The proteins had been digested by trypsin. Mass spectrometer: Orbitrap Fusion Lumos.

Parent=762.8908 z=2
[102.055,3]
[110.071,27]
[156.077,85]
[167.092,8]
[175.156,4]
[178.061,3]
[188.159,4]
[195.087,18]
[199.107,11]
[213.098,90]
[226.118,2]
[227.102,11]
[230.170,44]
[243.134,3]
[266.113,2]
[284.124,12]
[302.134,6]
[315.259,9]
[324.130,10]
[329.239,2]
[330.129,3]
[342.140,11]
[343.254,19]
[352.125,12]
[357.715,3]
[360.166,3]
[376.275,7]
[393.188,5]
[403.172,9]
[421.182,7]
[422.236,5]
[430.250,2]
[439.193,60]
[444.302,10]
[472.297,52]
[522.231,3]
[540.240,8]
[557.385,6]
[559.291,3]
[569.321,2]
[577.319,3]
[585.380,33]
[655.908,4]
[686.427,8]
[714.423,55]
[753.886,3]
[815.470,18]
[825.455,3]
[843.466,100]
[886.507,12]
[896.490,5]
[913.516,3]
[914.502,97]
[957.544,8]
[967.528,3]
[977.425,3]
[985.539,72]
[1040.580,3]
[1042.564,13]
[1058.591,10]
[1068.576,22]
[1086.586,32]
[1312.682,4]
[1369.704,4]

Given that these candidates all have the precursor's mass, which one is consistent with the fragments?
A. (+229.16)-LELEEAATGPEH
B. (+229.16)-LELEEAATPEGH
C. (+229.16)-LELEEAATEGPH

B, (+229.16)-LELEEAATPEGH. Matches (b and y ions) = 12 for A, 15 for B and 12 for C.

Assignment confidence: 0.99
Annotated peaks:
- 102.055: immonium E
- 110.071: immonium H
- 156.077: y1
- 195.087: y2-H2O
- 199.107: int TP
- 213.098: y2
- 227.102: int PE
- 230.170: cleaved tag
- 243.134: int EL
- 266.113: int PEG-H2O
- 284.124: int PEG
- 315.259: a1
- 324.130: y3-H2O
- 330.129: int EEA
- 342.140: y3
- 343.254: b1
- 421.182: y4-H2O
- 439.193: y4
- 444.302: a2
- 472.297: b2
- 522.231: y5-H2O
- 540.240: y5
- 557.385: a3
- 585.380: b3
- 686.427: a4
- 714.423: b4
- 753.886: parent-H2O²⁺
- 815.470: a5
- 825.455: b5-H2O
- 843.466: b5
- 886.507: a6
- 896.490: b6-H2O
- 914.502: b6
- 957.544: a7
- 967.528: b7-H2O
- 985.539: b7
- 1058.591: a8
- 1068.576: b8-H2O
- 1086.586: b8
- 1312.682: b10
- 1369.704: b11